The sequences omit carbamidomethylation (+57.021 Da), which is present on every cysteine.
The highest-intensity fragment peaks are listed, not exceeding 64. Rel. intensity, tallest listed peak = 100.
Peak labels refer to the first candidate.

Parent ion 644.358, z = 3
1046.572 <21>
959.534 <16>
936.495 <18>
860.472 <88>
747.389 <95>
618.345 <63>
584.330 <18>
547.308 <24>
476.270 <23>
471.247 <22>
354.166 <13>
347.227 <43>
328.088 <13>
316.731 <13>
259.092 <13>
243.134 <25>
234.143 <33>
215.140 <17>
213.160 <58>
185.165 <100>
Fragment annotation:
* 234.14 = y2 +SK
* 347.23 = y3 +L
* 476.27 = y4 +E
* 547.31 = y5 +A
* 618.35 = y6 +A
* 747.39 = y7 +E
* 860.47 = y8 +L
* 959.53 = y9 +V
* 1046.57 = y10 +S
* 213.16 = b2 +LV
* 471.25 = b4 +EE
* 584.33 = b5 +L
* 185.17 = a2
* 215.14 = internal-TL
* 243.13 = internal-EL
* 259.09 = internal-EE
Best match: LVEELSTLSVLEAAELSK
Estimated confidence: secure, 99%
Modifications: none
Formula: C85H147N19O31
Calculated mass: 1930.0510 Da
Bond coverage: 12 of 17
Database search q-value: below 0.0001
Protein match: Large ribosomal subunit protein bL12 (rplL, B8GZW2)
Residues: 7-24
Organism: Caulobacter vibrioides
Order not fixed by the main ion series: L1-V2, S6-L8, S17-K18

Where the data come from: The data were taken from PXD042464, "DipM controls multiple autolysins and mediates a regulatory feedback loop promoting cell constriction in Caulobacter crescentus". The biological material was derived from Caulobacter vibrioides. Conditions of this sample: strain: NA1000 derivative; material: cells; extract: anti-FLAG co-immunoprecipitation after formaldehyde crosslinking. The sample was digested using trypsin. MS instrument: Q Exactive Plus | fragmentation: HCD.